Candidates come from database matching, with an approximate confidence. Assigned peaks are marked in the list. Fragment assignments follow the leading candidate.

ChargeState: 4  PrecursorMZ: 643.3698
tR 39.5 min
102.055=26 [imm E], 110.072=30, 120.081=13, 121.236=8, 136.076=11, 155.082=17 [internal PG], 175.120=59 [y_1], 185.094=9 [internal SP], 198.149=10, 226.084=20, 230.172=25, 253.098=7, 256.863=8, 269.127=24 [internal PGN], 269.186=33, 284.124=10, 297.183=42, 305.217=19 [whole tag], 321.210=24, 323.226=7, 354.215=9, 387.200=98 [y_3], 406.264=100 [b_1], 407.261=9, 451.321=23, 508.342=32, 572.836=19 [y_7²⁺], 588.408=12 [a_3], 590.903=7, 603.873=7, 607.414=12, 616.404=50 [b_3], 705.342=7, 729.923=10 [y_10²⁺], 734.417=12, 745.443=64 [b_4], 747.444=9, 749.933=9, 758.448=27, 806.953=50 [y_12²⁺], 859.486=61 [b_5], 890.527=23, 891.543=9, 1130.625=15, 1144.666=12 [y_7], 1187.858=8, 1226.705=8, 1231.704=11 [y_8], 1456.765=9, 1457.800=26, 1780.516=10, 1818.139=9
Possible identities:
* (+304.21)-TPLENVPGNLSPIK(+304.21)DPDR - 0.99
PTMs: a TMTpro tag on the N-terminus and a TMTpro tag on K14 | Elemental formula: C101[13C]14H190N26[15N]4O35 | Error: +5.4 ppm | Bonds covered: 10 of 17 | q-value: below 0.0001 | Protein match: Neurobeachin (Nbea, Q9EPN1) | Species: Mus musculus | Precursor neutral mass: 2569.450 Da

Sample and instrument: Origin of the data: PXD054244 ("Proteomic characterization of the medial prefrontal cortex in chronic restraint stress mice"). This one is from Mus musculus. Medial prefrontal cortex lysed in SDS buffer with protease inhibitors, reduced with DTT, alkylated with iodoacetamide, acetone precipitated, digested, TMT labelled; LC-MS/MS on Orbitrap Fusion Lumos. Conditions of this sample: material: medial prefrontal cortex. Enzymatic digestion was performed using trypsin. MS/MS acquired on Orbitrap Fusion Lumos.